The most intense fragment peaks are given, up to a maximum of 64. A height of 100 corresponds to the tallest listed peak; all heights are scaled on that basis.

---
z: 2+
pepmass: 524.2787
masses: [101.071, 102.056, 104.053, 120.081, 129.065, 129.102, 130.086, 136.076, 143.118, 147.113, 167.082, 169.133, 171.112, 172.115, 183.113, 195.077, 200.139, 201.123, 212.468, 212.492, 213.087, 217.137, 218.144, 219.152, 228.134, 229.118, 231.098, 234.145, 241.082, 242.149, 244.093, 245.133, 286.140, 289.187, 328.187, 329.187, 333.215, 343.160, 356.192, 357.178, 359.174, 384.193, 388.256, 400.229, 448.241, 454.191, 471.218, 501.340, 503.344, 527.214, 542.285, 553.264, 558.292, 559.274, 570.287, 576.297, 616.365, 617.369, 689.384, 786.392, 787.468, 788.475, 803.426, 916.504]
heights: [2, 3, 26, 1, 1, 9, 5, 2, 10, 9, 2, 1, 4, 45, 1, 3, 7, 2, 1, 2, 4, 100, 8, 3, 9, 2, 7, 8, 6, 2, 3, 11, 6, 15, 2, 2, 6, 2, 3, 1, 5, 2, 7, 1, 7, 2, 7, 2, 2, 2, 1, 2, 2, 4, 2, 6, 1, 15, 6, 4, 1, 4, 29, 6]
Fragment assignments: 217.137 is a2+ | 803.426 is y7+ | 104.053 is imm. M | 245.133 is b2+ | 129.102 is y1-H2O+ | 147.113 is y1+ | 228.134 is int(IN) | 234.145 is y2+ | 471.218 is int(NLQD) | 200.139 is int(IN-CO) | 448.241 is y4+ | 333.215 is y3+ | 916.504 is y8+ | 689.384 is y6+ | 576.297 is y5+ | 130.086 is y1-NH3+ | 359.174 is b3+ | 559.274 is y5-NH3+ | 786.392 is y7-NH3+ | 356.192 is int(NLQ) | 244.093 is int(QD) | 343.160 is int(QDV) | 101.071 is imm. Q | 558.292 is y5-H2O+ | 242.149 is int(LQ) | 357.178 is int(LQD)
First choice: MINLQDVSK - almost certain
Mods: none
Chemical formula: C44H78N12O15S
Theoretical neutral mass: 1046.5430 Da
Share of listed intensity explained: 61%
Bonds covered: 8 of 8
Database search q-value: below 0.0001
From protein: Methionine import ATP-binding protein MetN (metN, O32169)

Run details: Species of origin: Bacillus subtilis subsp. subtilis str. 168. The sample: strain: 168. Proteins were digested with trypsin. Which instrument? Q Exactive.